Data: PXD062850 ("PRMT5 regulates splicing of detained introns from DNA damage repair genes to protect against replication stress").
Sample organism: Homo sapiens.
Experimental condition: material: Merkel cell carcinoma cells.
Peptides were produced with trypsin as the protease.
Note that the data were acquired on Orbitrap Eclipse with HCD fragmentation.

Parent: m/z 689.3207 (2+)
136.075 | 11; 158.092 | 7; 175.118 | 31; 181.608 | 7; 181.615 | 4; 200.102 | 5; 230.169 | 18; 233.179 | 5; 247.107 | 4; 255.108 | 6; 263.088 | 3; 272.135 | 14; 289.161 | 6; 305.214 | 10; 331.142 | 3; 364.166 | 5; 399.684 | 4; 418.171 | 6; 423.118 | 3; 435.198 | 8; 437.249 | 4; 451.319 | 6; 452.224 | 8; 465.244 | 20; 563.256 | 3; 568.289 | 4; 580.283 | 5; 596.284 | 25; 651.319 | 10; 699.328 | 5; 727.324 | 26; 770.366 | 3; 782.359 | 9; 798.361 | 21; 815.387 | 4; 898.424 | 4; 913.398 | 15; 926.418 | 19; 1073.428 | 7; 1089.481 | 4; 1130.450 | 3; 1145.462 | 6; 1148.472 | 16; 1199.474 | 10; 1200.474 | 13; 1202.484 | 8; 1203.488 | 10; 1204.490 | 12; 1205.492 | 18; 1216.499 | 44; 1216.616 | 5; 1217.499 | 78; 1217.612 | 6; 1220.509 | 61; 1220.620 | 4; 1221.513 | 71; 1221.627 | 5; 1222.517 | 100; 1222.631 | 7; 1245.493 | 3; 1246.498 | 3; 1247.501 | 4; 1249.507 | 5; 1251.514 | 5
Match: [TMTpro]-C[Carbamidomethyl]MMAQYNR (high, 99%)
Elemental formula: C50[13C]7H93N15[15N]2O16S3 | Monoisotopic mass: 1376.6324 Da | Mass error: -4.0 ppm | Taxon: Homo sapiens
Peak annotations:
175.118	y1
727.324	b3
596.284	b2
798.361	b4
465.244	b1
926.418	b5
913.398	y7
272.135	y2-17
136.075	immonium Y
651.319	y5
305.214	cleaved tag
782.359	y6
452.224	y3
435.198	y3-17
158.092	y1-17
289.161	y2
699.328	a3
580.283	y4
437.249	a1
568.289	a2
898.424	a5
1089.481	b6
331.142	internal MAQ
770.366	a4
563.256	y4-17